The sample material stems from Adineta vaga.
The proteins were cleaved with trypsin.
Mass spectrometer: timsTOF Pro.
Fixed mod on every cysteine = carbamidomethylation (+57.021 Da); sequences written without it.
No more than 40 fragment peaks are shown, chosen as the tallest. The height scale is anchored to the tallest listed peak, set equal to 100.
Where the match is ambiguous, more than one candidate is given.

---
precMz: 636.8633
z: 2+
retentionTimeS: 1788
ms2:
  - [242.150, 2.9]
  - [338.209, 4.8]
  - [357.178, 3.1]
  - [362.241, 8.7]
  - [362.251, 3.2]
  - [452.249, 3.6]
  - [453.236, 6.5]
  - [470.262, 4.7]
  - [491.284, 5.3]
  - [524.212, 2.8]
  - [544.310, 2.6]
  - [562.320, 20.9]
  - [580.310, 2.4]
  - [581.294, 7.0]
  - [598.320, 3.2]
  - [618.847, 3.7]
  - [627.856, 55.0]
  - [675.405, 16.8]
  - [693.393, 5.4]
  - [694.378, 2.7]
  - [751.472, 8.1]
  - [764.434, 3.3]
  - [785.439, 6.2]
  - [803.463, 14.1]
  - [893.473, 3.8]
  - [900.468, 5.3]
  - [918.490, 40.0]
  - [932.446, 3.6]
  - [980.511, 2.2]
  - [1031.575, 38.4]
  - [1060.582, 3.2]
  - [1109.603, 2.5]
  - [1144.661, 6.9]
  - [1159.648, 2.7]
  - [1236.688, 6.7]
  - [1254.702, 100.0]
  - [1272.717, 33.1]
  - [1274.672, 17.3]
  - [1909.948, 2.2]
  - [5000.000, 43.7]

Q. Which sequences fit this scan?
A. QLIEQVAESKK
Confidence: secure, 99%

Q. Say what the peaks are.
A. p-H2O^2+ 627.856, y8 918.490, y9 1031.575, p 1272.717, y5 562.320, y3 362.241, y10 1144.661, b6-H2O 693.393, y4 491.284, b3-NH3 338.209, internal IEQV 470.262, b8-H2O 893.473, b7-H2O 764.434, internal EQV 357.178, b2 242.150, b6-NH3 694.378, y5-H2O 544.310, b9-H2O 980.511
Probably co-isolated: DVGDHPPITPVK, 2+, precursor 637.84. Ions: b5 524.212, y7 751.472, b9 932.446, y10 1060.582, y11 1159.648